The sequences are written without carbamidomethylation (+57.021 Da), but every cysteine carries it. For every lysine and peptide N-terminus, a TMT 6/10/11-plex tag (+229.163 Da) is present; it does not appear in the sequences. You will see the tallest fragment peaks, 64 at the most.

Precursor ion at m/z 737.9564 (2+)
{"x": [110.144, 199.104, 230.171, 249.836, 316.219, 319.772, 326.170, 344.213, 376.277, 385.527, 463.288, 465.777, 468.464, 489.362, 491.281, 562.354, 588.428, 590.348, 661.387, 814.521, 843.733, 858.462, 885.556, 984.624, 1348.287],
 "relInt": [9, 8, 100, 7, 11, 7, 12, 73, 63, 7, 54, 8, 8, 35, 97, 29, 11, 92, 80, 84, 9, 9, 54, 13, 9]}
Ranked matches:
- NFVAPEVLK [0.99]
Modifications: only the fixed ones
Molecular formula: C64[13C]8H117N13[15N]2O17
Calculated mass: 1473.8961 Da
Precursor mass error: +1.5 ppm
Cleavages seen: 7 of 8
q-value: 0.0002
Observed mass: 1473.898 Da
Peptide ends: one end was not made by the enzyme
Fragment annotation: 376.277 y1, 489.362 y2, 588.428 y3, 814.521 y5, 885.556 y6, 984.624 y7, 344.213 b1, 491.281 b2, 590.348 b3, 661.387 b4, 316.219 a1, 463.288 a2, 562.354 a3, 326.170 int(PEV), 230.171 cleaved tag

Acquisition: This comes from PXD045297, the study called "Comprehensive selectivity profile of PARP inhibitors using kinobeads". Organism of origin: Homo sapiens. Kinobeads competition pull-down with PARP inhibitors (olaparib, talazoparib, niraparib) in a lysate mix of human cell lines and placenta, in a 9-point dose-response with TMT quantification. The aim is to find kinase off-targets of each inhibitor. The sample: material: lysate mix of HEK293, K-562, HepG2 cells and placenta; method: kinobeads pull-down, TMT labelled. Digestion: trypsin.